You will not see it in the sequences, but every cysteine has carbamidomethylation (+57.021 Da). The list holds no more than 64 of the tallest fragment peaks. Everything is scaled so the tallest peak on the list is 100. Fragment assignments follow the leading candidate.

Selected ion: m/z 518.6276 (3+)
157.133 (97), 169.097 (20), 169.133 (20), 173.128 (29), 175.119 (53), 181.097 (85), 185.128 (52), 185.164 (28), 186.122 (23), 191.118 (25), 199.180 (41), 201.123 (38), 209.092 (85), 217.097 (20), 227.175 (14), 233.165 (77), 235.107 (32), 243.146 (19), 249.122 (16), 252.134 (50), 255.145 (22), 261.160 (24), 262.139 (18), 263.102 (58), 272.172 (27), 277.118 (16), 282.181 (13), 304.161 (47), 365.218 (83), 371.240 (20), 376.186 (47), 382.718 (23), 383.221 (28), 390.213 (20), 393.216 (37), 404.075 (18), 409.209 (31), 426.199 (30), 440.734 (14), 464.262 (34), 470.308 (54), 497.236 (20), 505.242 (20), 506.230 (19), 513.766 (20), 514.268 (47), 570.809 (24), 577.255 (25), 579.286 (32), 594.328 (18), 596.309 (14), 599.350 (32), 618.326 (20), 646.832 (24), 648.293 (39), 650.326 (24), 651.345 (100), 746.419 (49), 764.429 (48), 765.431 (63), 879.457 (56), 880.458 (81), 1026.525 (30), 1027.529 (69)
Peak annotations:
* 175.12 = y1
* 185.16 = a2
* 186.12 = y3++
* 255.15 = y2-NH3
* 272.17 = y2
* 371.24 = y3
* 470.31 = y4
* 599.35 = y5
* 746.42 = y6
Putative IDs:
1) VLPVNDAVFEVVPR - 0.90
Error: -0.2 ppm
Backbone bonds with an ion: 6 of 13
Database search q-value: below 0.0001
From protein: Uncharacterized protein (SPO1751, Q5LSL6)
Measured neutral mass: 1552.861 Da
Stretches of unproven order: V1-V8

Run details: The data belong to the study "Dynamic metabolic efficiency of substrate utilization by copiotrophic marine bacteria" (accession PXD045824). Species listed for the study: Alteromonas macleodii and Ruegeria pomeroyi DSS-3. Conditions of this sample: strain: DSS-3; material: cells; medium: acetate. The protease here was trypsin. Acquisition was done on Orbitrap Fusion.